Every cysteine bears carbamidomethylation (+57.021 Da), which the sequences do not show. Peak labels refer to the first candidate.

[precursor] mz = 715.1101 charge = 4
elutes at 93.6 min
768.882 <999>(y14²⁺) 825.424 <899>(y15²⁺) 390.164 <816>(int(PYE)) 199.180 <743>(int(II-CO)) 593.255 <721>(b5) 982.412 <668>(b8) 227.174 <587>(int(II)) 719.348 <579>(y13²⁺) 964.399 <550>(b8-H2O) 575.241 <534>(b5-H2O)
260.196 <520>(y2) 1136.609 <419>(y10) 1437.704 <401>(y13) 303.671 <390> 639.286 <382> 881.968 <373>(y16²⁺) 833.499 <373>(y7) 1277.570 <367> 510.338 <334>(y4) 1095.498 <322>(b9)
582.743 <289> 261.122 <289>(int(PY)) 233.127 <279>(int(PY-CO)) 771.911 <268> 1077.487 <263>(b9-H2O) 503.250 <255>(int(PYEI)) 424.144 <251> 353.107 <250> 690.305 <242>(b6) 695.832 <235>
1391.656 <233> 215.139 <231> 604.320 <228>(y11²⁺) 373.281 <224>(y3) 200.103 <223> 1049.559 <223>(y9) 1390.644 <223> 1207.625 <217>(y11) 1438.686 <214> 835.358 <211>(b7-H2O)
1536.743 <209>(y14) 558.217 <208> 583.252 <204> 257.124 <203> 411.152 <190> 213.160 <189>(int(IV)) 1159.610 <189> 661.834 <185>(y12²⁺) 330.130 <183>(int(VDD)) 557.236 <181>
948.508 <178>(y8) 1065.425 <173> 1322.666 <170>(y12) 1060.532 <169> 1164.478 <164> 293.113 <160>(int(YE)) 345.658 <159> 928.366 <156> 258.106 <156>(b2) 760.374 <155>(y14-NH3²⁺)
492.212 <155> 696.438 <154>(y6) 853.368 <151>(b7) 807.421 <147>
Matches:
  QETSFPYEIIIVDDASTDHSVHIIK (99%)
Elemental formula: C128H197N31O43
Measured neutral mass: 2856.411 Da
Order not fixed by the main ion series: Q1-E2, T3-F5, S20-V21, I24-K25

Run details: Sample organism: Streptococcus mutans serotype C. Sample details: material: cytoplasmic membrane; medium: Terleckyj defined medium; genotype: wild type. The peptides result from digestion with trypsin. Instrument = Q Exactive HF.